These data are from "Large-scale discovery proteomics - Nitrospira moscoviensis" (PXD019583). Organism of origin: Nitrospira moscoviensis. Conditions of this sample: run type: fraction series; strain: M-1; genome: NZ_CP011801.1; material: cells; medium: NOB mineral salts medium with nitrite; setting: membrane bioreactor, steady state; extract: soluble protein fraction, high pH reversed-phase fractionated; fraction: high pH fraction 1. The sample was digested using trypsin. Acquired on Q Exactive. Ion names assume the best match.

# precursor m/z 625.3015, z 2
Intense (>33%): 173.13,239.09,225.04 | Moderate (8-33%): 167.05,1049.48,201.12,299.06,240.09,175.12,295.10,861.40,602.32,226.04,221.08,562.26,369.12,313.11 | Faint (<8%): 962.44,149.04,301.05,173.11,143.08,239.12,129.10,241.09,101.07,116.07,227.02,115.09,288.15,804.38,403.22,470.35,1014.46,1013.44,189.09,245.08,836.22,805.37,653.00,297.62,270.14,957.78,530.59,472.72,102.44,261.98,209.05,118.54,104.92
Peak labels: imm(Q) at 101.07; a2 at 173.13; y1 at 175.12; b2 at 201.12; b3-H2O at 270.14; b3 at 288.15; y3 at 403.22; y9-H2O²⁺ at 472.72; y5 at 602.32; y7 at 804.38; y8 at 861.40; y9 at 962.44; y10 at 1049.48
Likeliest peptide: TVSTGSDAQLDR, probability 99%
Modifications: none
Elemental formula: C49H84N16O22
Theoretical neutral mass: 1248.5946 Da
Mass error: -4.9 ppm
Backbone bonds with an ion: 7 of 11
From protein: Small ribosomal subunit protein bS1 (rpsA, A0A0K2G782)
Organism: Nitrospira moscoviensis
Neutral mass: 1248.588 Da
Stretches of unproven order: T1-V2, S6-D7, A8-Q9, L10-D11